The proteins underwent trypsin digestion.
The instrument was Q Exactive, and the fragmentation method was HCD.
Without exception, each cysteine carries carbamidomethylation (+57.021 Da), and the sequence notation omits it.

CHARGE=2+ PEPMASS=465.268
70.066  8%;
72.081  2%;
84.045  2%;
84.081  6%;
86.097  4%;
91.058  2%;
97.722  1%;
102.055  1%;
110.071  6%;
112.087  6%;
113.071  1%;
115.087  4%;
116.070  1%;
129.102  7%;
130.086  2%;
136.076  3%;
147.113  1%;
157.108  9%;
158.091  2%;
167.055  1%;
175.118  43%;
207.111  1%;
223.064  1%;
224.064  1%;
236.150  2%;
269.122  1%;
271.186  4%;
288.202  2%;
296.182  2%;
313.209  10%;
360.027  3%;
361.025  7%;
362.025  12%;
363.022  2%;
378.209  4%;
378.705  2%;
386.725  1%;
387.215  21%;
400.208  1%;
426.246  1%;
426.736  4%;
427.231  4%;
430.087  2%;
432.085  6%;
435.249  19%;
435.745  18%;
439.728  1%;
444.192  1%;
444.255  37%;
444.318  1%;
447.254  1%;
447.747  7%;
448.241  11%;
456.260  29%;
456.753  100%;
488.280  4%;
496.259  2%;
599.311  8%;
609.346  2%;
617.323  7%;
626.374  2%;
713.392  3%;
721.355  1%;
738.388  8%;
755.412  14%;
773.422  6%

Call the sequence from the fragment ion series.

Precursor: m/z 465.268; charge: 2+; neutral mass: 928.521 Da.

y series | from C-terminus | start H2O + H+ (19.018):
y1 175.118: +156.100 = R
y(n) 488.280: +313.162 = a gap that this step does not resolve
y(n) 617.323: +129.043 = E
y(n) 773.422: +156.099 = R
The whole peptide (MH+) lies 156.11 above the last y ion, matching R

b series, reading in from the N-terminus, initial value a proton (1.007):
b2 313.209: +312.202 = tentatively R + R
b(n) 626.374: +313.165 = a gap that this step does not resolve
b(n) 755.412: +129.038 = E
Remaining mass between the last b ion and MH+ - H2O: 156.11 = R

Given the precursor mass, the b ion at 626.374 and the y ion at 488.280 break bonds that are 184.12 apart: possibly A + L/I

What the steps support is RRE[gap 184.12]ER; they leave the rest open.

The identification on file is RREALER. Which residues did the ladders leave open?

AL accounts for the 184.12 gap (calc. 184.121).
Peptide mass: 928.520 Da (calculated).

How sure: highly likely
Fragment ions: 84.045 = immonium E-H2O | 86.097 = immonium L/I | 102.055 = immonium E | 112.087 = immonium R-NH3 | 157.108 = y1-H2O | 158.091 = y1-NH3 | 175.118 = y1 | 296.182 = b2-NH3 | 313.209 = b2 | 378.209 = b6++ | 378.705 = y6-NH3++ | 387.215 = y6++ | 456.260 = parent-H2O++ | 456.753 = parent-NH3++ | 488.280 = y4 | 496.259 = b4-NH3 | 599.311 = y5-H2O | 609.346 = b5-NH3 | 617.323 = y5 | 626.374 = b5 | 738.388 = b6-NH3 | 755.412 = b6 | 773.422 = y6